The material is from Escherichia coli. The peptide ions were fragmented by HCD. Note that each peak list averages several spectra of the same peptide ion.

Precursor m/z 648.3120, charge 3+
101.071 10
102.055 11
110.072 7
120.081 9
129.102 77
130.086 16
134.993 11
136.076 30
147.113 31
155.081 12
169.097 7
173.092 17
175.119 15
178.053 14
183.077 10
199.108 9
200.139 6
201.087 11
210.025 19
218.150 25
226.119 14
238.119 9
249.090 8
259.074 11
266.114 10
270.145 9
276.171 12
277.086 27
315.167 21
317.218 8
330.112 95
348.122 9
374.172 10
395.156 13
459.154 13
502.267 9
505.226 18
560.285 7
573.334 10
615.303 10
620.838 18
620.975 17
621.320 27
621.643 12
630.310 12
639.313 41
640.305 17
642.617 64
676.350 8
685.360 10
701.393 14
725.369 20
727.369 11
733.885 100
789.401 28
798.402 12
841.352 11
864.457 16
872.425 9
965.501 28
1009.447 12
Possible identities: {"EAM(ox)EPEFKTYQQQVAK": "firm, 99%"}
Bonds covered: 12 of 15 | Organism: Escherichia coli | Stretches of unproven order: E1-A2, F7-K8
Peaks accounted for: {"733.885": "y12^2", "330.112": "b3-H2O", "129.102": "y1-H2O", "147.113": "y1", "136.076": "imm. Y", "789.401": "y13-H2O^2", "965.501": "y8", "277.086": "int. M(ox)E", "218.150": "y2", "725.369": "y12-NH3^2", "620.838": "y10^2", "173.092": "a2", "864.457": "y7", "130.086": "y1-NH3", "701.393": "y6", "459.154": "b4-H2O", "276.171": "int. FK", "798.402": "y13^2", "259.074": "int. M(ox)E-H2O", "102.055": "a1", "201.087": "b2", "685.360": "y11^2", "374.172": "int. PEF", "573.334": "y5", "101.071": "imm. Q", "183.077": "b2-H2O", "348.122": "b3", "120.081": "imm. F", "502.267": "int. PEFK", "676.350": "y11-H2O^2", "317.218": "y3", "249.090": "int. M(ox)E-CO", "200.139": "y2-H2O"}